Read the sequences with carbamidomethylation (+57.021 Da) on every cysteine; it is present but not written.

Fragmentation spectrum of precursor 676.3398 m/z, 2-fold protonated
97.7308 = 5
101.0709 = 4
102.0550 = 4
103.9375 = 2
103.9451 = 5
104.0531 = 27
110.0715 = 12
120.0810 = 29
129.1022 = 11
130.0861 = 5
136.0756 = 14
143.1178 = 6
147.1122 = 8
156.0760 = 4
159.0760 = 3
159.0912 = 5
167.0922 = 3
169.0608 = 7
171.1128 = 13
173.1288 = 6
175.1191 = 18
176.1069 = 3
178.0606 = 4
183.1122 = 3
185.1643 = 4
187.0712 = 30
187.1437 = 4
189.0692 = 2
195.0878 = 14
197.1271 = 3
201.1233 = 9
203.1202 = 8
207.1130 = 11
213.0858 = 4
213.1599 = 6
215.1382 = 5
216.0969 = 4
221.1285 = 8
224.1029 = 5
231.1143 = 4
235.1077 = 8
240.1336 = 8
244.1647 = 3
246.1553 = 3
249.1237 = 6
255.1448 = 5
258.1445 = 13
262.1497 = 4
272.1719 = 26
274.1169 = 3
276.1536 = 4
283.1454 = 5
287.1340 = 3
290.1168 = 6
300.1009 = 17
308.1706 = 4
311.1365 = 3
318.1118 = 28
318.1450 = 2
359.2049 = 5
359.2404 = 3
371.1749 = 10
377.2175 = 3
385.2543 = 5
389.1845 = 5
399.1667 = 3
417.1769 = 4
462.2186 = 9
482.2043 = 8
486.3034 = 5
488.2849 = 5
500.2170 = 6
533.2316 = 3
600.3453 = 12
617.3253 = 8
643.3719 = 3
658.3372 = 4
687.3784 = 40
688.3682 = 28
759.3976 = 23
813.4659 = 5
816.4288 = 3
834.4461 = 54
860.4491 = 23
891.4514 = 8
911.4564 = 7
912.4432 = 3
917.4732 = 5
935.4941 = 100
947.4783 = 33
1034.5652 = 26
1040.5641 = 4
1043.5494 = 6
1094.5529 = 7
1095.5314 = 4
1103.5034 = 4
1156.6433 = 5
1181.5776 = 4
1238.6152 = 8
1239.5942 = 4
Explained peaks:
175.1191 y1
272.1719 y2
385.2543 y3
486.3034 y4
600.3453 y5
687.3784 y6
834.4461 y7
935.4941 y8
1034.5652 y9
187.0712 b2
318.1118 b3
417.1769 b4
255.1448 y2-NH3
816.4288 y7-H2O
169.0608 b2-H2O
300.1009 b3-H2O
399.1667 b4-H2O
500.2170 b5-H2O
102.0550 a1
159.0760 a2
290.1168 a3
389.1845 a4
173.1288 internal-VT-CO
183.1122 internal-VT-H2O
187.1437 internal-TL-CO
189.0692 internal-GM
197.1271 internal-TL-H2O
201.1233 internal-VT
203.1202 internal-MV-CO
207.1130 internal-FS-CO
215.1382 internal-TL
216.0969 internal-NT
221.1285 internal-TF-CO
231.1143 internal-MV
235.1077 internal-FS
249.1237 internal-TF
104.0531 Imm-M
120.0810 Imm-F
Shortlist:
1. EGMVTFSNTLPR | firm
Molecular formula: C58H94N16O19S
Monoisotopic mass: 1350.6602 Da
Matched intensity: 56%
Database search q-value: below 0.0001
Source protein: Phospholipid phosphatase-related protein type 3 (Plppr3, Q7TPB0)
Location: 366-377
Organism: Mus musculus
Measured neutral mass: 1350.665 Da

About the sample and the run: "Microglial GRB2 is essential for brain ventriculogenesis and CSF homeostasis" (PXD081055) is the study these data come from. The sample material stems from Mus musculus. Conditions of this sample: material: whole brain; genotype: microglia-specific Grb2 knockout (Cx3cr1-Cre Grb2 fl/fl); health: hydrocephalus. Peptides were produced with trypsin as the protease. Precursors were fragmented using HCD; instrument: Q Exactive Plus.